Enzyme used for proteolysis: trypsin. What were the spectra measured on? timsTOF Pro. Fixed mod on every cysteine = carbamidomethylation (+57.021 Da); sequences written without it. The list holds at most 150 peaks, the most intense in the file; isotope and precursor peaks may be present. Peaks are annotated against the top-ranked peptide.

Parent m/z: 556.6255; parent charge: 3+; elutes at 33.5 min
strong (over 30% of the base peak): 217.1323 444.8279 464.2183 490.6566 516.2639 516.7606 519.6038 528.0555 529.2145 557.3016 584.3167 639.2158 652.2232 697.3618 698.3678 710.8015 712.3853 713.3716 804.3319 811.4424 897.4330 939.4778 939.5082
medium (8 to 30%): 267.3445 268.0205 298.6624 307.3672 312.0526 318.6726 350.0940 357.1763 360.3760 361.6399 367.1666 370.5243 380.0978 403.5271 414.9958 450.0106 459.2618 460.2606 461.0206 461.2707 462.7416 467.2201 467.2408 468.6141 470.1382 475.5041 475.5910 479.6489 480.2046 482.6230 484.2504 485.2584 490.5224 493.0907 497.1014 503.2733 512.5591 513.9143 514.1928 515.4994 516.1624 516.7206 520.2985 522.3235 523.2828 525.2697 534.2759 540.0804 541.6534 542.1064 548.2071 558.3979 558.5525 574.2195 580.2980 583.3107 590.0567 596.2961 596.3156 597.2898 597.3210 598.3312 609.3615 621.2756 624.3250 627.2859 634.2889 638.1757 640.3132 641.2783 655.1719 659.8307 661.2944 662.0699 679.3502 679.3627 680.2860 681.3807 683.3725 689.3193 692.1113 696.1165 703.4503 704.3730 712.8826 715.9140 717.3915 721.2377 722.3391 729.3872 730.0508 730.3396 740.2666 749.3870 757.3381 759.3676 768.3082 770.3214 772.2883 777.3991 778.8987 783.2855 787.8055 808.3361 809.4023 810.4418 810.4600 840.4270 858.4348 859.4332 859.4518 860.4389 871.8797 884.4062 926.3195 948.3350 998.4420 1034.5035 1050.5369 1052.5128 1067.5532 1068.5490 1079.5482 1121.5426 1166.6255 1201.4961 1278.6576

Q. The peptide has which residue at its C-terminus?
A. Arginine, i.e. R.

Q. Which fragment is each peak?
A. 217.1323 (a2), 298.6624 (y5 2+), 459.2618 (y4), 484.2504 (b4-H2O), 525.2697 (y9-H2O 2+), 534.2759 (y9 2+), 583.3107 (b5-H2O), 584.3167 (b5-NH3), 596.3156 (y5), 679.3627 (y6-H2O), 697.3618 (y6), 698.3678 (y6 13C), 712.3853 (y12 2+), 712.8826 (y12 2+ 13C), 729.3872 (b6), 810.4600 (y7), 840.4270 (b7-H2O), 858.4348 (b7), 859.4332 (b7 13C), 939.5082 (y8), 1050.5369 (y9-NH3), 1067.5532 (y9), 1166.6255 (y10)

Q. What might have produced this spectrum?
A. LMKEVQEITHNVAR (confidence 99%)

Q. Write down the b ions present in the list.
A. b6 and b7.

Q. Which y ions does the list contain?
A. y4, y5, y6, y7, y8, y9, y10 and y12.

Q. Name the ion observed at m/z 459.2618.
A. It is y4 at m/z 459.2618: the last 4 residues (NVAR), charge 1+.